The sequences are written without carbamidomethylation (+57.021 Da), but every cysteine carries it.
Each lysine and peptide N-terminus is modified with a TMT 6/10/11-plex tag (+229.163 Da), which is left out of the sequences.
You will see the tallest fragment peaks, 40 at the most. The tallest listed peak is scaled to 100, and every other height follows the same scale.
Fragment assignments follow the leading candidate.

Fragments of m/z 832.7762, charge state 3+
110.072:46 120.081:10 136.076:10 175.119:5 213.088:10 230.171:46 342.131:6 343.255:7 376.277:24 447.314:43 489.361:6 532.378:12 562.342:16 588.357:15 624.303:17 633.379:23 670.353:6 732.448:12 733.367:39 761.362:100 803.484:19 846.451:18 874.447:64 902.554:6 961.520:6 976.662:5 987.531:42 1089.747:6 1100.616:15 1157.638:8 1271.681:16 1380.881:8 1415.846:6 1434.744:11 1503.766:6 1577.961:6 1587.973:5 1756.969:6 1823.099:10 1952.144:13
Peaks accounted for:
  110.072 Imm-H
  136.076 Imm-Y
  230.171 tag ion
  376.277 y1
  447.314 y2
  562.342 y3
  624.303 b3
  633.379 y4
  670.353 y10(2+)
  732.448 y5
  733.367 a4
  761.362 b4
  803.484 y6
  846.451 a5
  874.447 b5
  902.554 y7
  987.531 b6
  1100.616 b7
  1157.638 b8
  1271.681 b9
  1434.744 b10
Match: AYCHILLGNYCVAVADAK
Conf.: 99%
Modifications: only the fixed ones
Formula: C106[13C]8H180N26[15N]2O30S2
Error: -0.1 ppm
Intensity explained: 80%
Bond coverage: 15 of 17
Protein match: Protein SGT1 homolog (SUGT1, Q9Y2Z0)
Residues: 52-69
Organism: Homo sapiens
Residues whose order the peaks leave open: A1-C3

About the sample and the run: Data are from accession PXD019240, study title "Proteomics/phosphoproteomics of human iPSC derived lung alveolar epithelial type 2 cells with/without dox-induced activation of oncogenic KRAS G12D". Taxonomy: Homo sapiens. Sample details: strain: iPSC line with NKX2-1 GFP and SFTPC tdTomato reporters; material: iPSC-derived alveolar epithelial type 2 cells; genotype: doxycycline-inducible KRAS G12D in AAVS1; extract: whole proteome; tmt mix: doxycycline vs vehicle. The digesting enzyme was trypsin. The mass spectrometer used for acquisition was Q Exactive HF-X. Multiply charged fragments may be listed at their singly charged m/z, since the data were charge-deconvoluted.